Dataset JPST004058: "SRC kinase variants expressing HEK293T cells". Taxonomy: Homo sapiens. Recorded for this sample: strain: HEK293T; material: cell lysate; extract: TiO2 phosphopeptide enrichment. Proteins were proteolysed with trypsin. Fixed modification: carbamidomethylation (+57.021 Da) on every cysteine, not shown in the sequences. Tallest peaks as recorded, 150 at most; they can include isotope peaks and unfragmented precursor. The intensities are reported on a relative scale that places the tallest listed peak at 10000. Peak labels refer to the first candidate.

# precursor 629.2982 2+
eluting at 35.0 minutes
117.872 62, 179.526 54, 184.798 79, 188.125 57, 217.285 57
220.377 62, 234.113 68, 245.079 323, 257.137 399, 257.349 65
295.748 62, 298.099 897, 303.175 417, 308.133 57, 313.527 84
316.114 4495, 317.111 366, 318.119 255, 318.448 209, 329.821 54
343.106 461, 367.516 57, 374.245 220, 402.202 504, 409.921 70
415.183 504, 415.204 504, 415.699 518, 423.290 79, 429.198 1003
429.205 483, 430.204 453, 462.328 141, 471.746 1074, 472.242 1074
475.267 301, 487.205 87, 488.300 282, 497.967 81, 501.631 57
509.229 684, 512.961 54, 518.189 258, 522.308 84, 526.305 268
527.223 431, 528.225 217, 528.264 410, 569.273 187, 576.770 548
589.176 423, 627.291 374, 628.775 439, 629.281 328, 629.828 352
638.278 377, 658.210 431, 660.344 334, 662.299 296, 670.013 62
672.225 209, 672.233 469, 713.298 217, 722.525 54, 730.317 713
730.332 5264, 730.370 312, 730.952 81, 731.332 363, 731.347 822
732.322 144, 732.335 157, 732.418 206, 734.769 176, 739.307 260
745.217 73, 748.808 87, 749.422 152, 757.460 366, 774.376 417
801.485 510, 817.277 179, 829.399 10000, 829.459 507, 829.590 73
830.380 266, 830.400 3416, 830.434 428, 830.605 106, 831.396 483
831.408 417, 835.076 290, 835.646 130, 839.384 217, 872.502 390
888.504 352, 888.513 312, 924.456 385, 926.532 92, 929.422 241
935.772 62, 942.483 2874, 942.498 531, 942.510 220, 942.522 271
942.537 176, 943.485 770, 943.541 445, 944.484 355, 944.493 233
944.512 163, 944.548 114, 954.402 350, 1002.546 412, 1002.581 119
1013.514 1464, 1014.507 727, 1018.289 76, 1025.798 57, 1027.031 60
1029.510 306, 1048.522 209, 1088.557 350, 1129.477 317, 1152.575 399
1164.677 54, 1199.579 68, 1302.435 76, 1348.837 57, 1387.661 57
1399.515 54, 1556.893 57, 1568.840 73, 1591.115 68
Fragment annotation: 303.175 [y2]; 730.332 [y5]; 829.399 [y6]; 415.204 [y6++]; 942.483 [y7]; 471.746 [y7++]; 1013.514 [y8]; 245.079 [b2]; 316.114 [b3]; 429.198 [b4]; 528.264 [b5]; 713.298 [y5-NH3]; 298.099 [b3-H2O]; 343.106 [internal VY[Phospho]]; 569.273 [internal IVY[Phospho]L]; 430.204 [b4 isotope]; 731.332 [y5 isotope]; 732.335 [y5 2nd isotope]
Potential peptides:
- DEAIVY[Phospho]LAQR, firm, 99%
Mods: phosphorylation on Y6; Theoretical neutral mass: 1256.5802 Da; Error: +1.3 ppm; Intensity explained: 48%; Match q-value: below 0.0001; Protein: F-box/LRR-repeat protein 15 (FBXL15, Q9H469); Location: 181-190; Organism: Homo sapiens; Order not fixed by the main ion series: D1-E2, Y6-A8, Q9-R10